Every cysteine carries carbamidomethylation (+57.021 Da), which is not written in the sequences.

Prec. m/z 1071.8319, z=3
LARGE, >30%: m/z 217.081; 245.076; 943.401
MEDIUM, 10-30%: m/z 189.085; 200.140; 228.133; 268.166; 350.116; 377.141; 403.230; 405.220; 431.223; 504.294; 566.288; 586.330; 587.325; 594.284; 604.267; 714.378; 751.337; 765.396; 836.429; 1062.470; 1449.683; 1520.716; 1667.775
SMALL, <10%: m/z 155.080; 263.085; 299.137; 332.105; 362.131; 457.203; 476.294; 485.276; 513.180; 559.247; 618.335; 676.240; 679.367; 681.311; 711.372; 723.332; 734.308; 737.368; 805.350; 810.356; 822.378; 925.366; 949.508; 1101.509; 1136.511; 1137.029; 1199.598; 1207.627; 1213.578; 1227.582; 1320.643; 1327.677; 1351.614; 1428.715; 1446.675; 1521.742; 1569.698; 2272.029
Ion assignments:
* 263.09 = y2 +ED
* 350.12 = y3 +S
* 513.18 = y4 +Y
* 676.24 = y5 +Y
* 943.40 = y8 +PGL
* 1446.68 = y13
* 228.13 = b2 +NI
* 457.20 = b4 +DN
* 604.27 = b5 +F
* 751.34 = b6 +F
* 822.38 = b7 +A
* 245.08 = y2-H2O
* 332.11 = y3-H2O
* 734.31 = b6-NH3
* 805.35 = b7-NH3
* 200.14 = a2
* 268.17 = int. PGL
* 377.14 = int. DNF
* 405.22 = int. PGHI
* 431.22 = int. PGLY
* 504.29 = int. PGHIV
* 594.28 = int. PGLYY
Top candidate: NIDNFFAENEQLAFNPGHIVPGLYYSED - 90%
Theoretical neutral mass: 3212.4727 Da | Matched intensity: 49% | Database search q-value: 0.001 | Precursor neutral mass: 3212.474 Da | Specificity: one end was not made by the enzyme | Order taken from the database: N1-I2, D3-N4, E8-N15, P16-V20, P21-L23, E27-D28

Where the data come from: Derived from Nicotiana benthamiana. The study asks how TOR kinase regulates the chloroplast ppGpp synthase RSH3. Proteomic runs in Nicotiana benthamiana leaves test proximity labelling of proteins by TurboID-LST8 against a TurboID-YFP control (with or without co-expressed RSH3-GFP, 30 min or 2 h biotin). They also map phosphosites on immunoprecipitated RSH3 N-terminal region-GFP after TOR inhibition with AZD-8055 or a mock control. Experimental condition: material: leaf; treatment: AZD-8055 (TOR inhibitor); dose: 10 µM. The protein sample was treated with trypsin for digestion. Fragmentation: HCD; instrument: Q Exactive.